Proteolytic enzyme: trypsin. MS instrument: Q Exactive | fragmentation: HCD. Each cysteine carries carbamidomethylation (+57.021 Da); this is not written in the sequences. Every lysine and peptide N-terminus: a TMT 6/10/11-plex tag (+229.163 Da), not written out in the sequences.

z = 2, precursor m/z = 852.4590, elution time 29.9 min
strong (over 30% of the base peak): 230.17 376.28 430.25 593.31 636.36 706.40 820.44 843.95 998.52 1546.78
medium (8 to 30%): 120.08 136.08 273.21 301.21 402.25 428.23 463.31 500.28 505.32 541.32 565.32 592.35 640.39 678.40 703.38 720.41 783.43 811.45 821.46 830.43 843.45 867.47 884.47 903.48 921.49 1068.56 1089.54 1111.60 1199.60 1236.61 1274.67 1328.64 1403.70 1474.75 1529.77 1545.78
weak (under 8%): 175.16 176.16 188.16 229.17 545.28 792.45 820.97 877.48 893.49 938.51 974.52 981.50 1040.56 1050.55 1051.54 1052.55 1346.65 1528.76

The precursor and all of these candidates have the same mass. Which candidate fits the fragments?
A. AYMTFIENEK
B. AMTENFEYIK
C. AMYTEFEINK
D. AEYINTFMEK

AEYINTFMEK, candidate D. Matched fragment ions of the b and y series: 6 for A, 4 for B, 4 for C and 18 for D.

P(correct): 0.99
Fragment ions:
120.08 imm F
136.08 imm Y
230.17 tag ion
273.21 a(1)+
301.21 b(1)+
376.28 y(1)+
402.25 a(2)+
430.25 b(2)+
505.32 y(2)+
565.32 a(3)+
593.31 b(3)+
636.36 y(3)+
678.40 a(4)+
706.40 b(4)+
783.43 y(4)+
792.45 a(5)+
820.44 b(5)+
843.45 precursor-H2O++
843.95 precursor-NH3++
884.47 y(5)+
893.49 a(6)+
903.48 b(6)-H2O+
921.49 b(6)+
998.52 y(6)+
1040.56 a(7)+
1050.55 b(7)-H2O+
1051.54 b(7)-NH3+
1068.56 b(7)+
1111.60 y(7)+
1199.60 b(8)+
1274.67 y(8)+
1328.64 b(9)+
1403.70 y(9)+